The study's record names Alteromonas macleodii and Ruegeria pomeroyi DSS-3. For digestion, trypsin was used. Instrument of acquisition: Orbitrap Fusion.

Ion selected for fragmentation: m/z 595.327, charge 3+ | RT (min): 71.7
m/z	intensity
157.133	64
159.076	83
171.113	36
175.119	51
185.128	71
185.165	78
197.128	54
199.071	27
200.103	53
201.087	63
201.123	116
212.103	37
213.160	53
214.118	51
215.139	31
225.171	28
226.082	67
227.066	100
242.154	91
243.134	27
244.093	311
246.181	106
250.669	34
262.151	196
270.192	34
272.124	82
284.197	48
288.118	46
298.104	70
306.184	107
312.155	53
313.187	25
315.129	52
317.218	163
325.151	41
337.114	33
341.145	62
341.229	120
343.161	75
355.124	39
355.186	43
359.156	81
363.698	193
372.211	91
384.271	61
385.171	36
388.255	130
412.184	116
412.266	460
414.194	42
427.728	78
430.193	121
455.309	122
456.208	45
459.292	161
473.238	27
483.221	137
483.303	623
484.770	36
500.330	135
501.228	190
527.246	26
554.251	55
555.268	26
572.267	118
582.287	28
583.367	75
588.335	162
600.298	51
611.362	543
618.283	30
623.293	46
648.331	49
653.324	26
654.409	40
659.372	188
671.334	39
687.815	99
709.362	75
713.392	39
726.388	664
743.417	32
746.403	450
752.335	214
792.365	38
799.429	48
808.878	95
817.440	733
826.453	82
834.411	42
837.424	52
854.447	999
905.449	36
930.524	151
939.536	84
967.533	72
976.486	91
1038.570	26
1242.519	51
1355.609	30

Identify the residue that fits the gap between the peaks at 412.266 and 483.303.
They sit 71.037 apart, and that matches alanine (A) (residue mass 71.037).

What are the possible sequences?
* RLAAAQDQIASAEAAAVK (prob. 0.99)

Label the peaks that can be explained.
854.447 (b8+), 817.440 (y9+), 726.388 (b7+), 483.303 (b5+), 611.362 (b6+), 412.266 (b4+), 746.403 (y8+), 244.093 (int. QD), 363.698 (b7++), 659.372 (y7+), 317.218 (y3+), 588.335 (y6+), 459.292 (y5+), 930.524 (y10+), 388.255 (y4+), 455.309 (a5+), 341.229 (b3+), 306.184 (b6++), 246.181 (y2+), 242.154 (b5++), 939.536 (a9+), 159.076 (int. AS), 826.453 (a8+), 272.124 (int. AEA), 359.156 (int. ASAE), 427.728 (b8++), 343.161 (int. AEAA), 709.362 (b7-NH3+), 583.367 (a6+), 967.533 (b9+), 185.128 (int. LA), 157.133 (int. LA-CO), 201.087 (int. AE), 384.271 (a4+), 200.103 (int. AQ), 315.129 (int. AQD), 837.424 (b8-NH3+), 214.118 (int. AAA), 799.429 (y9-H2O+), 288.118 (int. SAE), 355.186 (b7-NH3++), 171.113 (int. AV), 270.192 (b2+), 1038.570 (b10+), 313.187 (int. QIA)

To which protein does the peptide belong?
ATP synthase subunit b (atpF, Q5LNH2, Ruegeria pomeroyi), residues 130 to 147.

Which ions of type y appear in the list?
y2, y3, y4, y5, y6, y7, y8, y9 and y10.

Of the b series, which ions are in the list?
b2, b3, b4, b5, b6, b7, b8, b9 and b10.